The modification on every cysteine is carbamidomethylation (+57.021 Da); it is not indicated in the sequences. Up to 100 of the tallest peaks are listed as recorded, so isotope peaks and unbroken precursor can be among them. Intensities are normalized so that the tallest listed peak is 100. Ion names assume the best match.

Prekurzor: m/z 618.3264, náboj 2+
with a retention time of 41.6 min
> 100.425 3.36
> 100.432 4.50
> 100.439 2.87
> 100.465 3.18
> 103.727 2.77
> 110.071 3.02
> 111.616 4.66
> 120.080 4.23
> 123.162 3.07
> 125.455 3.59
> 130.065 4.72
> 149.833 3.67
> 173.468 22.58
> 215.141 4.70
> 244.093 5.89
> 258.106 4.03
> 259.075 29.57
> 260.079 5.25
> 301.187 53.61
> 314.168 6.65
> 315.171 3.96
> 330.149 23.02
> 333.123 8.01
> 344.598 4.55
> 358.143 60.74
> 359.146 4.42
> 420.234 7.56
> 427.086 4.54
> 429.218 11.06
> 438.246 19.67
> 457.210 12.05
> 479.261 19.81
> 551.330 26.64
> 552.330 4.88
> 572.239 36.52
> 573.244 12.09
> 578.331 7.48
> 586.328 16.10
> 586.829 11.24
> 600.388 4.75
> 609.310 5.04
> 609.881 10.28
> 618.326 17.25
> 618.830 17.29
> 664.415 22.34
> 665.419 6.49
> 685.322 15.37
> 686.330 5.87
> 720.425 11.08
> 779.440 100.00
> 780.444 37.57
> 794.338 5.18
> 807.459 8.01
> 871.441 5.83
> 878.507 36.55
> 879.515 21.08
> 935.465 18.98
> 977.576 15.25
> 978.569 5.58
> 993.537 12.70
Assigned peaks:
ion	m/z
y3 +PGK	301.187
y4 +H	438.246
y5 +L	551.330
y6 +I	664.415
y7 +D	779.440
y8 +V	878.507
y9 +V	977.576
b2 +[-17.0265]-QM[+15.9949]	259.075
b3 +V	358.143
b4 +V	457.210
b5 +D	572.239
b6 +I	685.322
b8 +LH	935.465
y4-H2O	420.234
a3	330.149
a4	429.218
prec-CH4SO²⁺	586.328
prec²⁺	618.326
internal VVD	314.168
internal DILH	479.261
imm. H	110.071
b2 13C	260.079
b3 13C	359.146
y5 13C	552.330
b5 13C	573.244
prec-CH4SO²⁺ 13C	586.829
prec²⁺ 13C	618.830
y6 13C	665.419
b6 13C	686.330
y7 13C	780.444
y8 13C	879.515
Ranking:
#1 [-17.0265]-QM[+15.9949]VVDILHPGK | 0.99
Precursor mass error: +0.2 ppm | Explained intensity: 80% | Taxon: Schizosaccharomyces japonicus

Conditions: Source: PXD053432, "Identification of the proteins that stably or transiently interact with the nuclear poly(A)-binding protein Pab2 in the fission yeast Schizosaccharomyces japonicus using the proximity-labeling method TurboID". The material is from Schizosaccharomyces japonicus. Experimental condition: material: vegetative cells; genotype: Pab2-TurboID fusion; treatment: bait: Pab2-TurboID proximity labeling; extract: streptavidin enrichment of biotinylated proteins. The peptides come from proteins digested with trypsin. Fragment spectra were generated by HCD and measured on Orbitrap Fusion.